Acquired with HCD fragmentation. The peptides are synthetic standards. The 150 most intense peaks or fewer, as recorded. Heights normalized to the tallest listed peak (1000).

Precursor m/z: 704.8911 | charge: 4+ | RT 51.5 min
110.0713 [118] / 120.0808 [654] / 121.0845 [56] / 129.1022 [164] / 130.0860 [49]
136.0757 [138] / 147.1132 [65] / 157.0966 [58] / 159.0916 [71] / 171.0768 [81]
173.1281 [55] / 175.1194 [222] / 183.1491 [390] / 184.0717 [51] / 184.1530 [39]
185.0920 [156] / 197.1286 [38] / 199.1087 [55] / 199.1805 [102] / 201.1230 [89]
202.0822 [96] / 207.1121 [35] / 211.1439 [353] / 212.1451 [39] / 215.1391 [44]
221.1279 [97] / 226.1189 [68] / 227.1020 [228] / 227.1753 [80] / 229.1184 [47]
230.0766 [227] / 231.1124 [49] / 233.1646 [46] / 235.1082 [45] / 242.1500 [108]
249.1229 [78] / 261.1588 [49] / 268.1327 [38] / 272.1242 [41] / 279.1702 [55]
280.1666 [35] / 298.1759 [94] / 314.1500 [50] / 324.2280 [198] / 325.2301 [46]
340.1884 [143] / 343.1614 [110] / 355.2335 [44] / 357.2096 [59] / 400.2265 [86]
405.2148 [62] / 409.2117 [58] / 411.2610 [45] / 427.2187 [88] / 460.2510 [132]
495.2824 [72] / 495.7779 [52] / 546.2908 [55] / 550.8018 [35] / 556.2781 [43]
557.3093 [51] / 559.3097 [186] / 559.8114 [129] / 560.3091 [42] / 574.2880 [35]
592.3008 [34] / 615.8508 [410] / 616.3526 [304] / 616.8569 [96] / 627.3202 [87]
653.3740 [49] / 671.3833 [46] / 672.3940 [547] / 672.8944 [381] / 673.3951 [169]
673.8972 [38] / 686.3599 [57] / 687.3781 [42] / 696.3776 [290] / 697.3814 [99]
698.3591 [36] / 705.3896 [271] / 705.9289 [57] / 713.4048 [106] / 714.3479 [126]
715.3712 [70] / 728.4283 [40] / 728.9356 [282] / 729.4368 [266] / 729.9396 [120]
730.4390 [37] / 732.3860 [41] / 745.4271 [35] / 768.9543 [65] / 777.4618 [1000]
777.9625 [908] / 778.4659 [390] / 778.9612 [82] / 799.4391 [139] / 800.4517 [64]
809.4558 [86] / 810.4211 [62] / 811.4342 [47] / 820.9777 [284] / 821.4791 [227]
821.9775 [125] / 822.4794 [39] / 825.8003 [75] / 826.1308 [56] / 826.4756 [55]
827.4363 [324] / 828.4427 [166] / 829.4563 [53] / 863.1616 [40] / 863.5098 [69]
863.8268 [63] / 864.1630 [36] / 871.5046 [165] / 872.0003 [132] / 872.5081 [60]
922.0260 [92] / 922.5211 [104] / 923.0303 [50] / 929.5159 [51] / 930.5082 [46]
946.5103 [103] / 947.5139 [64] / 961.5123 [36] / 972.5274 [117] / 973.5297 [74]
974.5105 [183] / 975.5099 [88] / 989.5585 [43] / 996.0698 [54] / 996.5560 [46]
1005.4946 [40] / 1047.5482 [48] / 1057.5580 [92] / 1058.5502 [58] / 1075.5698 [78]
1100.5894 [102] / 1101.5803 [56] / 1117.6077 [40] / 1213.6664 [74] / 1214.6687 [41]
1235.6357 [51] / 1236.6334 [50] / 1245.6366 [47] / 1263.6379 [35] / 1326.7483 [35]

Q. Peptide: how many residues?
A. Number of residues: 24.

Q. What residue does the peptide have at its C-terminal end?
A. Arginine (R).

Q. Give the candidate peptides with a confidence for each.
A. NDIQRSLFTTSPLLLQYIPRPTSR, very strong

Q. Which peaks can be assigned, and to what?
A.
  120.0808 immonium F
  121.0845 immonium F M+1
  136.0757 immonium Y
  157.0966 internal SP-28
  173.1281 internal SL-28
  175.1194 y1
  183.1491 internal PL-28
  184.1530 internal PL-28 M+1
  185.0920 internal SP
  199.1087 internal PT
  199.1805 internal LL-28
  201.1230 internal SL
  202.0822 a2
  211.1439 internal PL
  212.1451 internal PL M+1
  221.1279 internal FT-28
  227.1753 internal LL
  229.1184 internal DI
  230.0766 b2
  231.1124 internal FT-18
  233.1646 internal LF-28
  242.1500 internal IQ
  249.1229 internal FT
  261.1588 internal LF
  280.1666 internal SPL-18
  298.1759 internal SPL
  324.2280 internal PLL
  325.2301 internal PLL M+1
  343.1614 b3
  355.2335 internal LLQ
  357.2096 y6^2+
  405.2148 b7-18^2+
  411.2610 internal SPLL
  460.2510 y4
  495.2824 y8^2+
  550.8018 y9-17^2+
  559.3097 y9^2+
  559.8114 y9^2+ M+1
  560.3091 y9^2+ M+2
  615.8508 y10^2+
  616.3526 y10^2+ M+1
  616.8569 y10^2+ M+2
  627.3202 b5
  672.3940 y11^2+
  672.8944 y11^2+ M+1
  673.3951 y11^2+ M+2
  673.8972 y11^2+ M+3
  686.3599 a6
  696.3776 y6-17
  697.3814 y6-17 M+1
  713.4048 y6
  714.3479 b6
  728.9356 y12^2+
  729.4368 y12^2+ M+1
  729.9396 y12^2+ M+2
  730.4390 y12^2+ M+3
  768.9543 y13-17^2+
  777.4618 y13^2+
  777.9625 y13^2+ M+1
  778.4659 y13^2+ M+2
  778.9612 y13^2+ M+3
  799.4391 a7
  809.4558 y7-17
  820.9777 y14^2+
  821.4791 y14^2+ M+1
  821.9775 y14^2+ M+2
  822.4794 y14^2+ M+3
  827.4363 b7
  828.4427 b7 M+1
  863.1616 y22^3+
  871.5046 y15^2+
  872.0003 y15^2+ M+1
  872.5081 y15^2+ M+2
  922.0260 y16^2+
  922.5211 y16^2+ M+1
  923.0303 y16^2+ M+2
  946.5103 a8
  947.5139 a8 M+1
  972.5274 y8-17
  973.5297 y8-17 M+1
  974.5105 b8
  975.5099 b8 M+1
  989.5585 y8
  1100.5894 y9-17
  1117.6077 y9
  1213.6664 y10-17
  1214.6687 y10-17 M+1
  1235.6357 a11
  1236.6334 a11 M+1
  1263.6379 b11
  1326.7483 y11-17

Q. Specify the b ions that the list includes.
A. b2, b3, b5, b6, b7, b8 and b11.